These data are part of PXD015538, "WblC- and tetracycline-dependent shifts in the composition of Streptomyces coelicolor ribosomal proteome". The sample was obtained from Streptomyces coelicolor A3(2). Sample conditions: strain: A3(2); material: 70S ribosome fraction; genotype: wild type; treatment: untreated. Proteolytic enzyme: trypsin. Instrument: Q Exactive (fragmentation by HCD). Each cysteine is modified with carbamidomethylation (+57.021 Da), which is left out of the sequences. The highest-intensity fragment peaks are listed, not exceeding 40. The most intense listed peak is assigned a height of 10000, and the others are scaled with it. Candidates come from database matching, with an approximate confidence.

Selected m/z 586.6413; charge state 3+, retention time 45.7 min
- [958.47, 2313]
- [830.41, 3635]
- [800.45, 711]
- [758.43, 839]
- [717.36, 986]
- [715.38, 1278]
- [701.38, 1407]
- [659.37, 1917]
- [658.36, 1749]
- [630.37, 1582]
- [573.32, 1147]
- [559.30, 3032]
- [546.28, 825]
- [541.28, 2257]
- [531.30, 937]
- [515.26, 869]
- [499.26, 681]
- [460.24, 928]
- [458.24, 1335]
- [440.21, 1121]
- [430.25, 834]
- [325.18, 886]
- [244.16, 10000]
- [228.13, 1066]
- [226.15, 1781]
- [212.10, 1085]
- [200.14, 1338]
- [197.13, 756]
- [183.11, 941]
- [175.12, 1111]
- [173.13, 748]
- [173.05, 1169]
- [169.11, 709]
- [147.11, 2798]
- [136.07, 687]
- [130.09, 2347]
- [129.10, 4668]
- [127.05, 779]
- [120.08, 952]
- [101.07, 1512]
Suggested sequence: RGPFTVGDQVQLTDPK
Reliability: 0.99
Next best: -
Mods: none
Elemental formula: C77H124N22O25
Precursor error: -5.0 ppm
Matched intensity: 77%
Bonds covered: 11 of 15
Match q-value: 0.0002
Protein: tRNA (adenine(58)-N(1))-methyltransferase TrmI (SCO1651, Q9RJ57)
Species: Streptomyces coelicolor
Measured neutral mass: 1756.902 Da
Residues the ladder does not order: R1-F4, T13-D14
Peaks accounted for:
- [958.47, 2313] b9
- [830.41, 3635] b8
- [800.45, 711] y7
- [758.43, 839] n/a
- [717.36, 986] n/a
- [715.38, 1278] b7
- [701.38, 1407] y6
- [659.37, 1917] n/a
- [658.36, 1749] b6
- [630.37, 1582] a6
- [573.32, 1147] y5
- [559.30, 3032] b5
- [546.28, 825] n/a
- [541.28, 2257] b5-H2O
- [531.30, 937] a5
- [515.26, 869] n/a
- [499.26, 681] n/a
- [460.24, 928] y4
- [458.24, 1335] b4
- [440.21, 1121] n/a
- [430.25, 834] a4
- [325.18, 886] n/a
- [244.16, 10000] y2
- [228.13, 1066] int QV
- [226.15, 1781] y2-H2O
- [212.10, 1085] n/a
- [200.14, 1338] int QV-CO
- [197.13, 756] n/a
- [183.11, 941] n/a
- [175.12, 1111] n/a
- [173.13, 748] n/a
- [173.05, 1169] int GD
- [169.11, 709] n/a
- [147.11, 2798] y1
- [136.07, 687] n/a
- [130.09, 2347] y1-NH3
- [129.10, 4668] y1-H2O
- [127.05, 779] n/a
- [120.08, 952] immonium F
- [101.07, 1512] immonium Q